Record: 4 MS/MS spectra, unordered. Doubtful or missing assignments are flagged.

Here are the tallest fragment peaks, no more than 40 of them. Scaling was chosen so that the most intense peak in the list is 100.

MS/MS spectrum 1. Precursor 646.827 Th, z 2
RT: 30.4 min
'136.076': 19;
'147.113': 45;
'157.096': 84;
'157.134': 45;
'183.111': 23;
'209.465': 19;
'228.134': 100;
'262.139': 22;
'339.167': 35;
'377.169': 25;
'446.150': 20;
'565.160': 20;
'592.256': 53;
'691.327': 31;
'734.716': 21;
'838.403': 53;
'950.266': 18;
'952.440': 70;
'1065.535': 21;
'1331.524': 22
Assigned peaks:
147.113,y1
157.096,b2
228.134,b3
262.139,y2
377.169,y3
446.150,internal-TNDD
592.256,y5
691.327,y6
838.403,y7
952.440,y8
1065.535,y9
Possible sequences:
- GVAINFVTNDDK 0.99

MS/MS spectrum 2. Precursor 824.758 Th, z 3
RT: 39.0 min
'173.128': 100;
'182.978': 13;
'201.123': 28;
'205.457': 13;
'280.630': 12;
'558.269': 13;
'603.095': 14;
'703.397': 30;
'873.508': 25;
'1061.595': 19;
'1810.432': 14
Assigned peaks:
173.128,a2
201.123,b2
558.269,b5
703.397,y6
873.508,y8
1061.595,y10
Possible sequences:
- TVEEVLGHFGVNESTGLSLEQVK 0.60
- anything else 0.40

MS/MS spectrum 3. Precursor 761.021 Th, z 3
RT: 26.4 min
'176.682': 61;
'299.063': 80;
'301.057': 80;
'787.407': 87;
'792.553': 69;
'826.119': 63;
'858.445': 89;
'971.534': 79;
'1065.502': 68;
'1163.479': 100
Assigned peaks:
787.407,y7
858.445,y8
971.534,y9
1163.479,b11
Possible sequences:
- ADRDESSPYAAM(+15.99)LAAQDVAQR 0.60
- anything else 0.40

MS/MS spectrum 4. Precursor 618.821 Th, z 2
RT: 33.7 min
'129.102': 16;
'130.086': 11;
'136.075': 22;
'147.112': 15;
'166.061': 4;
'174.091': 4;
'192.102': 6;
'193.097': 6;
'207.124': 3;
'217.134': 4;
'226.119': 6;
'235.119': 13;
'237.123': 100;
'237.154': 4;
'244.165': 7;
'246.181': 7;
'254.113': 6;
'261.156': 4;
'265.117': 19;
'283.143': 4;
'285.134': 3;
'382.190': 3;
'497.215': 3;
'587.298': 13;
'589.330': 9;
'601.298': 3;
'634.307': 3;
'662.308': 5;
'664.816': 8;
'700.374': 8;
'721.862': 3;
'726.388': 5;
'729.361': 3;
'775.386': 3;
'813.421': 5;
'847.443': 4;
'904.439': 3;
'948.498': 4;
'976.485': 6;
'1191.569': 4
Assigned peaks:
129.102,y1-H2O
130.086,y1-NH3
147.112,y1
261.156,y2
587.298,b5
700.374,b6
847.443,b7
976.485,b8
Possible sequences:
- RAPFDLFENK 0.90

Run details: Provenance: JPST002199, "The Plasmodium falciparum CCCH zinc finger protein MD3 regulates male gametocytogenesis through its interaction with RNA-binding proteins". Protease for the digest: trypsin. Method used for fragmentation: HCD.